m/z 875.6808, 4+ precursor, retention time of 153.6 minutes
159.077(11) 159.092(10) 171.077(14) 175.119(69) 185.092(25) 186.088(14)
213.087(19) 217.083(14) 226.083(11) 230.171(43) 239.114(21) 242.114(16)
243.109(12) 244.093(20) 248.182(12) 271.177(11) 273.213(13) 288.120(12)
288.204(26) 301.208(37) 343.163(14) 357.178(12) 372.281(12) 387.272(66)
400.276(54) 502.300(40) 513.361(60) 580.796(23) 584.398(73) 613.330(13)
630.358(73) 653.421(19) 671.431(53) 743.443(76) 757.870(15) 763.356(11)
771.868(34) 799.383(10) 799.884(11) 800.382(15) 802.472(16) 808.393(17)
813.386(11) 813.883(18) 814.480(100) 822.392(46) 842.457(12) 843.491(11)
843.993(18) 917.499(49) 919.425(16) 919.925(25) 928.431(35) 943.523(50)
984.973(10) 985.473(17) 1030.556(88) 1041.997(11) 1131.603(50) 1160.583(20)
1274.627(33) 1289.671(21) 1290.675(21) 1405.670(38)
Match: [TMT6plex]-AVLASMDNENMHTPDIGGQGTTSEAIQDVIR
Estimated confidence: secure
Modifications: a TMT 6/10/11-plex tag on the N-terminus
Elemental formula: C142[13C]4H240N41[15N]O53S2
Monoisotopic mass: 3498.6922 Da
Precursor error: +0.5 ppm
Share of listed intensity explained: 90%
Bond coverage: 26 of 30
Species: Homo sapiens
Precursor neutral mass: 3498.694 Da
Order not fixed by the main ion series: N8-E9, P14-D15, G20-T21
Matched peaks:
159.077(11)(internal-AS) 159.092(10)(?) 171.077(14)(?) 175.119(69)(y1+) 185.092(25)(internal-PD-CO) 186.088(14)(internal-GQ)
213.087(19)(internal-PD) 217.083(14)(internal-SE) 226.083(11)(internal-NE-H2O) 230.171(43)(cleaved tag) 239.114(21)(internal-HT) 242.114(16)(?)
243.109(12)(internal-GGQ) 244.093(20)(internal-NE) 248.182(12)(?) 271.177(11)(y2-NH3+) 273.213(13)(a1+) 288.120(12)(internal-SEA)
288.204(26)(y2+) 301.208(37)(b1+) 343.163(14)(internal-QDV) 357.178(12)(internal-IQD) 372.281(12)(a2+) 387.272(66)(y3+)
400.276(54)(b2+) 502.300(40)(y4+) 513.361(60)(b3+) 580.796(23)(?) 584.398(73)(b4+) 613.330(13)(y5-NH3+)
630.358(73)(y5+) 653.421(19)(b5-H2O+) 671.431(53)(b5+) 743.443(76)(y6+) 757.870(15)(?) 763.356(11)(b12-NH3++)
771.868(34)(b12++) 799.383(10)(?) 799.884(11)(?) 800.382(15)(?) 802.472(16)(b6+) 808.393(17)(?)
813.386(11)(b13-H2O++) 813.883(18)(b13-NH3++) 814.480(100)(y7+) 822.392(46)(b13++) 842.457(12)(?) 843.491(11)(?)
843.993(18)(?) 917.499(49)(b7+) 919.425(16)(b15-H2O++) 919.925(25)(b15-NH3++) 928.431(35)(b15++) 943.523(50)(y8+)
984.973(10)(b16++) 985.473(17)(b16++ iso1) 1030.556(88)(y9+) 1041.997(11)(b18++) 1131.603(50)(y10+) 1160.583(20)(b9+)
1274.627(33)(b10+) 1289.671(21)(y12+) 1290.675(21)(y12+ iso1) 1405.670(38)(b11+)

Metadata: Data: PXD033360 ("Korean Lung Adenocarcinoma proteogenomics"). Sample: Homo sapiens. Experimental condition: material: lung tissue; clinical group: never-smoker lung adenocarcinoma without EGFR or ALK alteration; extract: tryptic peptides, high-pH reversed-phase fraction, global proteome; fraction: 6. The digest was prepared with trypsin. Instrument = Q Exactive; fragmentation = HCD.